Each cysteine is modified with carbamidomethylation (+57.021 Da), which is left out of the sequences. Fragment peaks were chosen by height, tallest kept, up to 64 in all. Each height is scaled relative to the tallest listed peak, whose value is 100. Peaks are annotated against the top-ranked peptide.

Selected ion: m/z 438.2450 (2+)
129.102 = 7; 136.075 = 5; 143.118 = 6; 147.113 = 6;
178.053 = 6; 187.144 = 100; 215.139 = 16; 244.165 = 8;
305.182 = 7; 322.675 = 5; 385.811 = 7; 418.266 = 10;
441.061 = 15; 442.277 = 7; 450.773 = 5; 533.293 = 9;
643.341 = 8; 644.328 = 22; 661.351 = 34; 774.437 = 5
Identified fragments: y1 +K = 147.113, y3 +SA = 305.182, y4 +L = 418.266, y5 +D = 533.293, y6 +Q = 661.351, y7 +L = 774.437, b2 +TL = 215.139, y1-H2O = 129.102, y6-H2O = 643.341, y6-NH3 = 644.328, a2 = 187.144
Proposed peptide: TLQDLSAK
Match confidence: 99%
Modifications: none | Formula: C37H66N10O14 | Calculated monoisotopic mass: 874.4760 Da | Explained intensity: 78% | Bond coverage: 6 of 7 | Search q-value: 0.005 | Order not shown by the fragments: S6-A7

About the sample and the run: Experimental condition: material: biological traces on historical clothing; extract: SDS-PAGE single band, trypsin digest. The peptides come from proteins digested with trypsin. Analysis was carried out on Orbitrap Astral.